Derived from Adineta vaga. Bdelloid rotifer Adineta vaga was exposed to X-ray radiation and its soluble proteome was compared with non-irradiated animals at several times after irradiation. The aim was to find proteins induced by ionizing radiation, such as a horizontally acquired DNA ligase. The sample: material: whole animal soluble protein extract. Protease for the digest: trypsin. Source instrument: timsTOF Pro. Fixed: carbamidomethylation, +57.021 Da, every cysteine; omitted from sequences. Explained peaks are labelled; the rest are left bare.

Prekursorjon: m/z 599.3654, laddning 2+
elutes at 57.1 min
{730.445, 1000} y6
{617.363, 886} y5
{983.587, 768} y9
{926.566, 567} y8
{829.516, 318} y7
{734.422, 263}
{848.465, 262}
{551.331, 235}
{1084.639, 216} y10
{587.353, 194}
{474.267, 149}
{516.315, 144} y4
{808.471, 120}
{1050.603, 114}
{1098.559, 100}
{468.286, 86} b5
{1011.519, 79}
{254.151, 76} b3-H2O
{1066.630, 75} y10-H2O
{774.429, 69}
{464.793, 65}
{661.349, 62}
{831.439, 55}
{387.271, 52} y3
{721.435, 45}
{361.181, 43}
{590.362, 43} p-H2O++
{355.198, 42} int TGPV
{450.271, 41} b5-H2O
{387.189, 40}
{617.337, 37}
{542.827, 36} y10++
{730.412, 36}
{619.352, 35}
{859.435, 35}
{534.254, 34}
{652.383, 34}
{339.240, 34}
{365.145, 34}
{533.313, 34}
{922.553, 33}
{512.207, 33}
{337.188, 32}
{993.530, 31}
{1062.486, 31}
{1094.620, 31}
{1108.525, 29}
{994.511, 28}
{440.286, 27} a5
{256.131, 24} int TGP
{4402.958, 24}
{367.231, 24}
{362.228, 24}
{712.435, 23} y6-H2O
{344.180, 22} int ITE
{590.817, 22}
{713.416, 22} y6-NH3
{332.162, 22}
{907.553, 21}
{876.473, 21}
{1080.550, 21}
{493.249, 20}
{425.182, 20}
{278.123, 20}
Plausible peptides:
1) LTGPVITEIVR: confident, 99%
Modified residues: none; Cleavages seen: 8 of 10; Order not shown by the fragments: I9-R11